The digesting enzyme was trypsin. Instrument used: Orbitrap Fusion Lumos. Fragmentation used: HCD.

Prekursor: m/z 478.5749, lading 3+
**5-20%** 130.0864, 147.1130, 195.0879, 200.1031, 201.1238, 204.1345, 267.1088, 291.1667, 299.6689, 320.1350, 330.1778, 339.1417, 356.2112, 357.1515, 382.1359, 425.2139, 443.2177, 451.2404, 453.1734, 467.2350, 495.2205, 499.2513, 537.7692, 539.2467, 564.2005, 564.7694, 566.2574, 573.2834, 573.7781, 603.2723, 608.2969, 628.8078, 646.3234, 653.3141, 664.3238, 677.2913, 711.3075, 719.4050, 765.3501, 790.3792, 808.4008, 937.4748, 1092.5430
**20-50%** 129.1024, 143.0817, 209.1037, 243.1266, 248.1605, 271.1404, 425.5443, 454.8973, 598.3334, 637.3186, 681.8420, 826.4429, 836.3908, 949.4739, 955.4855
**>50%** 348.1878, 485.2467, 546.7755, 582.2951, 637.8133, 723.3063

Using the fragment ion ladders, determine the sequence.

Precursor: m/z 478.5749; charge: 3+; neutral mass: 1432.703 Da.

For the y series, read from the C-terminus and start from water plus a proton (19.018):
y1 147.1130: +128.0952 = K
y2 204.1345: +57.0215 = G
y3 291.1667: +87.0322 = S
y4 348.1878: +57.0211 = G
y5 485.2467: +137.0589 = H
y6 598.3334: +113.0867 = L/I
y8 826.4429: +228.1095 = perhaps D + L/I, or E + V, or M + P (order unknown)
y9 955.4855: +129.0426 = E
y10 1092.5430: +137.0575 = H
Last y -> MH+ (whole peptide): 341.17 = a gap of unknown composition

b fragments, read from the N-terminus, starting with one proton (1.007):
b2 143.0817: +142.0744 = maybe A + A
b3 271.1404: +128.0587 = Q
b 723.3063: +452.1659 = a gap of unknown composition
b 836.3908: +113.0845 = L/I
b 949.4739: +113.0831 = L/I

The complement of y 1092.5430 lies 71.03 from b 271.1404: A
The complement of y 826.4429 lies 115.03 from b 723.3063: D

What the steps support is {142.0744}QAHEDLLHGSGK; they leave the rest open. L stands for leucine or isoleucine, which have the same mass.

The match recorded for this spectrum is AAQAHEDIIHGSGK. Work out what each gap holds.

AA weighs 142.074, for the gap of 142.0744.
Whole peptide: calculated 1432.706 Da, measured 1432.703.

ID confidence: 0.99
Peak assignments: 129.1024 y1-H2O, 130.0864 y1-NH3, 143.0817 b2, 147.1130 y1, 195.0879 HG internal, 200.1031 AQ internal, 204.1345 y2, 209.1037 AH internal, 243.1266 y5²⁺, 267.1088 HE internal, 271.1404 b3, 291.1667 y3, 299.6689 y6²⁺, 330.1778 y4-H2O, 339.1417 HGSG internal, 348.1878 y4, 356.2112 y7²⁺, 382.1359 HED internal, 453.1734 AHED internal, 454.8973 y13³⁺, 467.2350 y5-H2O, 485.2467 y5, 495.2205 HEDI internal, 537.7692 y10-H2O²⁺, 546.7755 y10²⁺, 573.2834 y11-H2O²⁺, 573.7781 y11-NH3²⁺, 582.2951 y11²⁺, 598.3334 y6, 637.3186 y12-H2O²⁺, 637.8133 y12-NH3²⁺, 646.3234 y12²⁺, 681.8420 y13²⁺, 723.3063 b7, 808.4008 a8, 826.4429 y8, 836.3908 b8, 937.4748 y9-H2O, 949.4739 b9, 955.4855 y9, 1092.5430 y10